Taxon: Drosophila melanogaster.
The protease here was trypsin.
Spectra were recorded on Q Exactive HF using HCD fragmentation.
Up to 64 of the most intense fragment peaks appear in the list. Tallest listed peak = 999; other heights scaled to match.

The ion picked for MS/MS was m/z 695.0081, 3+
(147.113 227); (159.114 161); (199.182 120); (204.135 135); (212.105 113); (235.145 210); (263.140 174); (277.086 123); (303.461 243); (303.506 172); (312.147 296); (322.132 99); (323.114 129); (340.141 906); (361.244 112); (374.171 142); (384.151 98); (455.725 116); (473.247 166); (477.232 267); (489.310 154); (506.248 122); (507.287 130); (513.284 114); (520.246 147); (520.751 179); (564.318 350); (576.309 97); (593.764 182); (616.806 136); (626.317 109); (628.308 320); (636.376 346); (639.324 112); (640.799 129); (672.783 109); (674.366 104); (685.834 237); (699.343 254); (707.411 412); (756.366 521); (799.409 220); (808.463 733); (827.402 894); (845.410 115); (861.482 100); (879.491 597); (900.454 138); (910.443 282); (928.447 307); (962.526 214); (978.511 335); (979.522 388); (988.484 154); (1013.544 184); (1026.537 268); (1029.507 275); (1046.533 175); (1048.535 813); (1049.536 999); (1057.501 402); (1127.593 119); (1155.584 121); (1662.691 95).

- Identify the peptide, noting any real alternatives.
  NRLEDAGATEM(ox)ATAFQTLK [very high, 99%]

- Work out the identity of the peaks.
  147.113 is y1, 277.086 is EM(ox) internal, 361.244 is y3, 455.725 is b9-H2O++, 489.310 is y4, 513.284 is b4, 520.246 is b10-H2O++, 520.751 is b10-H2O++ isotope, 593.764 is b11-H2O++, 628.308 is b5, 636.376 is y5, 699.343 is b6, 707.411 is y6, 756.366 is b7, 799.409 is a8, 808.463 is y7, 827.402 is b8, 861.482 is y8-H2O, 879.491 is y8, 900.454 is a9, 910.443 is b9-H2O, 928.447 is b9, 1026.537 is y9, 1029.507 is a10, 1057.501 is b10, 1155.584 is y10

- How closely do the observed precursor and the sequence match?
  Error -1.3 ppm vs. calculated m/z 695.0090.

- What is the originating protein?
  Ran GTPase-activating protein (RanGAP, Q9VIW3), residues 186 to 204 (shared; other genes: 1).